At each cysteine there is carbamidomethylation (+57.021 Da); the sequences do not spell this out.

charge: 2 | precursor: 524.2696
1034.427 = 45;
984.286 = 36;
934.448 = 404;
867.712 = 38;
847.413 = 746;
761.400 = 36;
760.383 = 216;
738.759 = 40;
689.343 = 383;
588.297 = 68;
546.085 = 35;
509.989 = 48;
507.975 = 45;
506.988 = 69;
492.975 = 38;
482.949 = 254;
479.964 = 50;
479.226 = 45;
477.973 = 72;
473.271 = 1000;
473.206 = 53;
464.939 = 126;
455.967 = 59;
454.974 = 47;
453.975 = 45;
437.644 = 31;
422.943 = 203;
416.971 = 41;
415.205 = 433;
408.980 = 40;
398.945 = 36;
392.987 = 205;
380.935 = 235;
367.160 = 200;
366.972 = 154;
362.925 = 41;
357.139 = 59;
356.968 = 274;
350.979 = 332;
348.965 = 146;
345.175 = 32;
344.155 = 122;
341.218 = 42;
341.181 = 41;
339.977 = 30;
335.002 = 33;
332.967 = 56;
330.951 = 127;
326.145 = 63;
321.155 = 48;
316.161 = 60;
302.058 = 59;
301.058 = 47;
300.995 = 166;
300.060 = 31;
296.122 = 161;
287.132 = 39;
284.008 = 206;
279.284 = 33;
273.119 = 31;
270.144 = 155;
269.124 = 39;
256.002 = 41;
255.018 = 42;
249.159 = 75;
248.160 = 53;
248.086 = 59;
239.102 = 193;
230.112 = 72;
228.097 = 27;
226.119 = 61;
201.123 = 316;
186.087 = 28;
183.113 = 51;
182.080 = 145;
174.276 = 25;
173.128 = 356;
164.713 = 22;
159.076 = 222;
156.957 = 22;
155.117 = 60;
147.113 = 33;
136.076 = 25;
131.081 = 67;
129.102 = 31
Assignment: LSSATDPQTK, confident, 99%
Modifications: none | Mass error: +0.2 ppm | Explained intensity: 47% | Organism: Homo sapiens | Neutral mass: 1046.525 Da
Peaks accounted for: y1-H2O+ at 129.102; int SA-CO at 131.081; y1+ at 147.113; int SA at 159.076; a2+ at 173.128; b2-H2O+ at 183.113; b2+ at 201.123; int PQ at 226.119; int QT at 230.112; y2+ at 248.160; b3-H2O+ at 270.144; b4-H2O+ at 341.181; y6++ at 345.175; y8-H2O++ at 415.205; y4+ at 473.271; y5+ at 588.297; y6+ at 689.343; y7+ at 760.383; y8+ at 847.413; y9+ at 934.448

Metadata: The sample was prepared from Homo sapiens. The fragments were produced by HCD.